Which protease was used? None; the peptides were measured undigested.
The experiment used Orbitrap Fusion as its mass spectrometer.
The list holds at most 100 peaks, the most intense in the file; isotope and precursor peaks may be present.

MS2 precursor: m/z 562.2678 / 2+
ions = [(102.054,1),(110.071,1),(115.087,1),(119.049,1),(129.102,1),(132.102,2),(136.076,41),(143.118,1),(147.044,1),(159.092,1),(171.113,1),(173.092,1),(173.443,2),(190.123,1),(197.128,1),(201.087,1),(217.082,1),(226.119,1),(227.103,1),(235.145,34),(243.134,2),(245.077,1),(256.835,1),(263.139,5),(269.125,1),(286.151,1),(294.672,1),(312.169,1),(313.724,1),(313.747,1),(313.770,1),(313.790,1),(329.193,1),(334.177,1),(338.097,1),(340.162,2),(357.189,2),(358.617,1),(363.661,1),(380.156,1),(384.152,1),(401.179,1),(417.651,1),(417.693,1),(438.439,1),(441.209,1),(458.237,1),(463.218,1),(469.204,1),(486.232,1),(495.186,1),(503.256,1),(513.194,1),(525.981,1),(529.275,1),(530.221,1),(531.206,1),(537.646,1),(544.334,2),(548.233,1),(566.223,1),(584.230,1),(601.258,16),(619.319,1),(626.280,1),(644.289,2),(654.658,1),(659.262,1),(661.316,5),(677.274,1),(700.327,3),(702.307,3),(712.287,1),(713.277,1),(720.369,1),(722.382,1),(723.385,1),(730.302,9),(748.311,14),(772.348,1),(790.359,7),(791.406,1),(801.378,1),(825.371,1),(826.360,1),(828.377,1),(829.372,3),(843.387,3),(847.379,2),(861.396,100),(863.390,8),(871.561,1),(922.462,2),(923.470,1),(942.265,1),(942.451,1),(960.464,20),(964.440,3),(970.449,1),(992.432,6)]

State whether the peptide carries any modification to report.
No, none.

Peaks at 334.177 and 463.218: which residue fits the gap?
The difference is 129.041, which corresponds to glutamate (E), residue mass 129.043.

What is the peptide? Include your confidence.
1. YVAEREDEL | 0.99

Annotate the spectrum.
* 861.396 = y7
* 136.076 = imm(Y)
* 235.145 = a2
* 960.464 = y8
* 863.390 = b7
* 790.359 = y6
* 992.432 = b8
* 263.139 = b2
* 661.316 = y5
* 843.387 = y7-H2O
* 964.440 = a8
* 644.289 = y5-NH3
* 132.102 = y1
* 243.134 = y2-H2O
* 357.189 = int. AER
* 201.087 = int. AE
* 772.348 = y6-H2O
* 530.221 = int. ERED
* 486.232 = int. AERE
* 401.179 = int. RED
* 173.092 = int. AE-CO
* 102.054 = imm(E)
* 619.319 = b5
* 245.077 = int. ED
* 217.082 = int. ED-CO
* 942.451 = y8-H2O
* 171.113 = int. VA
* 334.177 = b3
* 286.151 = int. ER
* 143.118 = int. VA-CO
* 463.218 = b4

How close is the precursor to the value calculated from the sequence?
The calculated value is m/z 562.2669, and the resulting error is +1.5 ppm.